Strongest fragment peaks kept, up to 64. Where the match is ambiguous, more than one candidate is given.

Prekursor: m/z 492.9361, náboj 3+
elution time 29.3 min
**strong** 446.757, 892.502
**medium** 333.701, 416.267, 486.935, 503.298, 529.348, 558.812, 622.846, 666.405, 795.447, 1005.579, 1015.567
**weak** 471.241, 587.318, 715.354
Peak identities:
416.267  y3 +LQR
529.348  y4 +L
666.405  y5 +H
333.701  y5(2+)
795.447  y6 +E
892.502  y7 +P
446.757  y7(2+)
1005.579  y8 +I
503.298  y8(2+)
558.812  y9-NH3(2+)
622.846  y10-NH3(2+)
486.935  prec-H2O(3+)
Sequence: NTQQIPEHLLQR (confidence 99%)
Elemental formula: C63H105N21O20
Precursor mass error: +1.3 ppm
Share of listed intensity explained: 91%
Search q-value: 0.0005
Measured neutral mass: 1475.786 Da

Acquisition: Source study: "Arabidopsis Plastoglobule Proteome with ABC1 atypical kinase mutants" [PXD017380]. Taxonomy: Arabidopsis thaliana. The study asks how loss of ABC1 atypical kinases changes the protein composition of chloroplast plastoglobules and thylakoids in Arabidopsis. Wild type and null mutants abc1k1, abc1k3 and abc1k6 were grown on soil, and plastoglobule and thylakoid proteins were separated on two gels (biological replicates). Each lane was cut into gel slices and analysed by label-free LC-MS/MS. Recorded for this sample: strain: Col-0; time: 2.5 weeks growth; medium: soil, 16 hour photoperiod. Enzyme used for proteolysis: trypsin. Instrument: Q Exactive.